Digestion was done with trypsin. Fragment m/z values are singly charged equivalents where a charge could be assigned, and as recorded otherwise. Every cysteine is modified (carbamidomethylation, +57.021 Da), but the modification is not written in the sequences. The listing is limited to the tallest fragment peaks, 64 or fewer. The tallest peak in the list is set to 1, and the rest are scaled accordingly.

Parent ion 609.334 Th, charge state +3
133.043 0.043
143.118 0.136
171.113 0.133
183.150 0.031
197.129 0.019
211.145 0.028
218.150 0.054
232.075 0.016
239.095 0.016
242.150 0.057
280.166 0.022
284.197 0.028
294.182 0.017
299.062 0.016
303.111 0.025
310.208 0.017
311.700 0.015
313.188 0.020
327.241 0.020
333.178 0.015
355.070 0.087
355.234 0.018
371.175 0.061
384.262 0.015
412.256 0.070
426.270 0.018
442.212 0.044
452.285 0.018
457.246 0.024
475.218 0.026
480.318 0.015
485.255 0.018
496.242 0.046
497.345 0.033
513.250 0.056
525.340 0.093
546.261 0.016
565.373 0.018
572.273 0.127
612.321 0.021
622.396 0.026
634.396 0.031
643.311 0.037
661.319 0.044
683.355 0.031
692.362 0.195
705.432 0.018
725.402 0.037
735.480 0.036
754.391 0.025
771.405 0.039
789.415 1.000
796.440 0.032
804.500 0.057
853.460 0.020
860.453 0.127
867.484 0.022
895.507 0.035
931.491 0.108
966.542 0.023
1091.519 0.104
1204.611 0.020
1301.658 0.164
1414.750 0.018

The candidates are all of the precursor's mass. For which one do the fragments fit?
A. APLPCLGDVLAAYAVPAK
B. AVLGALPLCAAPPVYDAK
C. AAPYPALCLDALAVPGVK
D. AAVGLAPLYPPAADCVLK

The peptide is AVLGALPLCAAPPVYDAK (B). Ion types: b and y; matched: 1 for A, 20 for B, 0 for C and 3 for D.

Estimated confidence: 0.99
Marked peaks: Imm-C(cam) 133.043 | a2+ 143.118 | b2+ 171.113 | internal-LP-CO 183.150 | internal-PV 197.129 | internal-LP 211.145 | y2+ 218.150 | internal-CA 232.075 | internal-LGA 242.150 | b3+ 284.197 | internal-PPV 294.182 | internal-CAA 303.111 | y3+ 333.178 | internal-LGAL 355.234 | internal-PLC 371.175 | a5+ 384.262 | b5+ 412.256 | internal-PLCA 442.212 | y9-H2O++ 457.246 | internal-PVYD 475.218 | y4+ 496.242 | a6+ 497.345 | internal-PLCAA 513.250 | b6+ 525.340 | y10++ 546.261 | internal-PPVYD 572.273 | b7+ 622.396 | internal-PPVYDA 643.311 | y6+ 692.362 | b8+ 735.480 | y7-H2O+ 771.405 | y7+ 789.415 | y8+ 860.453 | b9+ 895.507 | y9+ 931.491 | b10+ 966.542 | y10+ 1091.519 | y11+ 1204.611 | y12+ 1301.658 | y13+ 1414.750